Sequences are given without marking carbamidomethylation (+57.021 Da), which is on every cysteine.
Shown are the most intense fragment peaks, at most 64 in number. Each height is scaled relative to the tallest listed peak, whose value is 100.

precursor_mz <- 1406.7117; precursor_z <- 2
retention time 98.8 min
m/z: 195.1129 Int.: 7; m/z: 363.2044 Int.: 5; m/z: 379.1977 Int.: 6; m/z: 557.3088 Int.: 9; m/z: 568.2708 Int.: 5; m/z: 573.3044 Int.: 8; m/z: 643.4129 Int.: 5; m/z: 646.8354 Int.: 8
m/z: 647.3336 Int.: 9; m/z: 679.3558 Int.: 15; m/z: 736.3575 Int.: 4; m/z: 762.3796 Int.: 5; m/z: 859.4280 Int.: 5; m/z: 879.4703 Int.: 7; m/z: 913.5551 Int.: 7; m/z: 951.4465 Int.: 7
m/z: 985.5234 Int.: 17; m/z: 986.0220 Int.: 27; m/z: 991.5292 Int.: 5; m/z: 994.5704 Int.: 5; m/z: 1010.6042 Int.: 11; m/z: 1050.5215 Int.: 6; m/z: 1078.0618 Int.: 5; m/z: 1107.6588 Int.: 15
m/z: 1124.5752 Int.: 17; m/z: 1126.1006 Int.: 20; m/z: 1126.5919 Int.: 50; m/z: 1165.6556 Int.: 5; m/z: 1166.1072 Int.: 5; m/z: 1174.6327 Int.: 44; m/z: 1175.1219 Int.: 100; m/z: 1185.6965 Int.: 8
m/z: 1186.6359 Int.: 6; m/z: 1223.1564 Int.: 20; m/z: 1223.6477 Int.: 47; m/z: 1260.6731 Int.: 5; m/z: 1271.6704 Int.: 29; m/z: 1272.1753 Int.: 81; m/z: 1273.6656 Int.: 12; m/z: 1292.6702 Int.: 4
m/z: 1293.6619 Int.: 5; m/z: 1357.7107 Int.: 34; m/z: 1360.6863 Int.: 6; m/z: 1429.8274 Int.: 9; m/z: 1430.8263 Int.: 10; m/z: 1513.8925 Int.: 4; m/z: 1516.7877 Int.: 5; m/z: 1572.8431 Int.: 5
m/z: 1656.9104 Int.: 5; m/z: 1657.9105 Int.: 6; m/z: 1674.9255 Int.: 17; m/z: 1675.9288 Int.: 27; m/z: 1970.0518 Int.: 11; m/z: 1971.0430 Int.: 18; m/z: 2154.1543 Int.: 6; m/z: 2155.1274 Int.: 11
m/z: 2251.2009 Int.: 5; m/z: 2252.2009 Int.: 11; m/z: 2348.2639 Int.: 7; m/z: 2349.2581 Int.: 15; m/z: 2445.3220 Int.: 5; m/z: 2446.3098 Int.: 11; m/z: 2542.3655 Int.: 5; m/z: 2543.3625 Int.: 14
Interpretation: GIDVHNAEFVLTGVLTQTLDYESYK
Probability correct: 0.60
Alternatives: n/a
Fragment assignments:
- 379.20: y3-H2O
- 1360.69: y11

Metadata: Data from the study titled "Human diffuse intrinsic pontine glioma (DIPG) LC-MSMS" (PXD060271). The biological material was derived from Homo sapiens. Sample details: material: cells; extract: anti-Flag immunoprecipitation. Digestion enzyme: trypsin. The spectra come from Q Exactive HF, and fragmentation was by HCD.